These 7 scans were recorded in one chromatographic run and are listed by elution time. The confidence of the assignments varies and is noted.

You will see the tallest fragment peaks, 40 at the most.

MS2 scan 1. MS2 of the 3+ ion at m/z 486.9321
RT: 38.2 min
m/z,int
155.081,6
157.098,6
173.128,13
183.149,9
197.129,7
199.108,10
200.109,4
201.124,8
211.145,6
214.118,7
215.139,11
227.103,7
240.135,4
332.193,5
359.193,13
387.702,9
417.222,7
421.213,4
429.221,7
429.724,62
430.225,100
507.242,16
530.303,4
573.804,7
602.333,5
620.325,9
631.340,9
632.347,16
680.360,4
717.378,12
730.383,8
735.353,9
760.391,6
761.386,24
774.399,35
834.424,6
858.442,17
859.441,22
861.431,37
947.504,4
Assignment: VGGVAGALVGHEHQK
Posterior probability: 0.90
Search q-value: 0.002
Organism: Ramazzottius varieornatus
Termini: one end was not made by the enzyme
Fragment ions:
y6+	735.353
y7+	834.424
y8+	947.504
y11++	573.804
y14++	680.360
b2+	157.098
b3+	214.118

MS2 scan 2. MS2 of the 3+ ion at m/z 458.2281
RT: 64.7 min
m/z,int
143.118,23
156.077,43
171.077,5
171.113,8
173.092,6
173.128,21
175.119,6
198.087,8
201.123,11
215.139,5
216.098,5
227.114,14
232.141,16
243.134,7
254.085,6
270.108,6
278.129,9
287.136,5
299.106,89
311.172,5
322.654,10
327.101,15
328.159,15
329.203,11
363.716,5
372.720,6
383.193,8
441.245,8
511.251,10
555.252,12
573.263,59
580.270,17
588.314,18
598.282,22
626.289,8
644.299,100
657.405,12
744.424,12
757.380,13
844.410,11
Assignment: QSLEASLAET[Dehydrated]EGR
Posterior probability: 0.45
Other contenders: QSLEASLAE[Dehydrated]TEGR (confidence 0.20); QSLEASLAETE[Dehydrated]GR (confidence 0.20)
The peaks do not settle the modification site.
Organism: Homo sapiens
Fragment ions for the leading candidate:
y1+	175.119
y2+	232.141
y5+	573.263
y5++	287.136
y6+	644.299
y6++	322.654
y7+	757.380
y8+	844.410
b2+	216.098
y5-H2O+	555.252
y5-H2O++	278.129
y6-H2O+	626.289
b2-H2O+	198.087
b3-H2O+	311.172
b5-H2O+	511.251
b6-H2O+	598.282
internal SL-CO	173.128
internal SL	201.123
internal LE-CO	215.139
internal LE	243.134
internal T[Dehydrated]EG	270.108

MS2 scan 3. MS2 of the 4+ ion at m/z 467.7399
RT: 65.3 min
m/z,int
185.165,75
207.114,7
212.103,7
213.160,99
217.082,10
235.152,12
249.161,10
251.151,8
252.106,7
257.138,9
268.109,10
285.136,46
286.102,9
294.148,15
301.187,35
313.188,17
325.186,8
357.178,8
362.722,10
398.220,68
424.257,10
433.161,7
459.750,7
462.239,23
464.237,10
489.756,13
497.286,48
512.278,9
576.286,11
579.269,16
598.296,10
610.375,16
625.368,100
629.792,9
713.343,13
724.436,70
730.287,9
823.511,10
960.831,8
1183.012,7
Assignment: FHIVLTN[Deamidated]DTLHNPAM[Oxidation]K
Posterior probability: 0.90
Organism: Ramazzottius varieornatus
Fragment ions:
y2+	294.148
y4+	462.239
y5+	576.286
y6+	713.343
y6++	357.178
y8++	464.237
y10++	579.269
y11++	629.792
b2+	285.136
b3+	398.220
b4+	497.286
b5+	610.375
y3-CH4SO+	301.187
a2+	257.138
internal TN[Deamidated]DT	433.161

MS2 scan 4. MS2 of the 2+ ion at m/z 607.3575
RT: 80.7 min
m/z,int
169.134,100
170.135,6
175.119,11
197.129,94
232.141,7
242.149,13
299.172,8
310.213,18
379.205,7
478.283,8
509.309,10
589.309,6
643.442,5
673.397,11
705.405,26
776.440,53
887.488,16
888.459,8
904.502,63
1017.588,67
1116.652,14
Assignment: PVIQAVQVFGR
Posterior probability: 0.99
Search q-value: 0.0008
Fragment ions:
y1+	175.119
y2+	232.141
y3+	379.205
y4+	478.283
y6+	705.405
y7+	776.440
y8+	904.502
y9+	1017.588
y10+	1116.652
b2+	197.129
b3+	310.213
b5+	509.309
y5-NH3+	589.309
a2+	169.134
internal IQ	242.149
internal QAV	299.172

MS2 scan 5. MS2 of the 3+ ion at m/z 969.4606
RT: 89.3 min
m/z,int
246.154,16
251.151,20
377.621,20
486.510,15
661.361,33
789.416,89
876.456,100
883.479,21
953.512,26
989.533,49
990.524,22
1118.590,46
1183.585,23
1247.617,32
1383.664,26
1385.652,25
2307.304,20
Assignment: HLVASFLNADDAEM[Oxidation]QEELSGASSQLAR picked at isotope +1
Posterior probability: 0.90
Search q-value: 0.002
Organism: Ramazzottius varieornatus
Fragment ions:
y2+	246.154
y6+	661.361
y8+	789.416
y9+	876.456
y10+	989.533
y11+	1118.590
y12+	1247.617
b2+	251.151
b9+	953.512
b11+	1183.585
b13+	1383.664

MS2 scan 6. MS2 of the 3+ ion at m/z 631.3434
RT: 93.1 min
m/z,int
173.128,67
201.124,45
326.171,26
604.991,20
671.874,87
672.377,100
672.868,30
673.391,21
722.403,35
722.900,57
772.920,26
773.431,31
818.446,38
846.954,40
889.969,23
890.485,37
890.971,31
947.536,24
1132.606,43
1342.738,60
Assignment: LSFTTPIDAKW[Oxidation]ELNIK
Posterior probability: 0.35
Fragment ions:
y6+	818.446
y9+	1132.606
y11+	1342.738
y11++	671.874
y12++	722.403
y13++	772.920
y15++	889.969
b2+	201.124
a2+	173.128
internal PID	326.171
y11++ isotope	672.377
y12++ isotope	722.900

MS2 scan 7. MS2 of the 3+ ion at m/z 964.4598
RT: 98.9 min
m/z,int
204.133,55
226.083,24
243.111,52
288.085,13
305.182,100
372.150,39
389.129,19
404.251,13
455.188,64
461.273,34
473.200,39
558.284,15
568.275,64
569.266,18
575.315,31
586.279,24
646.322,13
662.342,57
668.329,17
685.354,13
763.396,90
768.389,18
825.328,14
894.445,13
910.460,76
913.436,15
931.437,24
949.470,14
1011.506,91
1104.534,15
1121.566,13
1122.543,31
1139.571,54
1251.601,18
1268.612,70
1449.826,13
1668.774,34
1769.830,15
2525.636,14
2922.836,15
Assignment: NQETIVTYTATGDDLEQTFTSNGVTGK picked at isotope +1
Posterior probability: 0.99
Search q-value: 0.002
Organism: Ramazzottius varieornatus
Fragment ions:
y2+	204.133
y3+	305.182
y4+	404.251
y5+	461.273
y6+	575.315
y7+	662.342
y8+	763.396
y9+	910.460
y10+	1011.506
y11+	1139.571
y12+	1268.612
y16+	1668.774
y17+	1769.830
b2+	243.111
b3+	372.150
b4+	473.200
b5+	586.279
b6+	685.354
b8+	949.470
b10+	1121.566
y6-NH3+	558.284
y11-NH3+	1122.543
y12-NH3+	1251.601
b2-NH3+	226.083
b4-H2O+	455.188
b5-H2O+	568.275
b5-NH3+	569.266
b6-NH3+	668.329
b7-H2O+	768.389
b8-H2O+	931.437
b10-NH3+	1104.534
internal GDD	288.085
internal TGDD	389.129

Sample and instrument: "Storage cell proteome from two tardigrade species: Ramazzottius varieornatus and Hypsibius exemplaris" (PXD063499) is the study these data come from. Species listed for the study: Ramazzottius varieornatus and Hypsibius exemplaris. Storage cells from 100 starved adults per replicate isolated in HBSS, filtered (35 µm), processed with iST kit (lysis, trypsin digestion); nanoLC C18 120 min gradient, Orbitrap Exploris 480 with FAIMS (CV -45/-60), DDA HCD. Sample conditions: material: storage cells; treatment: starved 48 h. Proteolytic enzyme: trypsin. Note that the data were acquired on Orbitrap Exploris 480 with HCD fragmentation.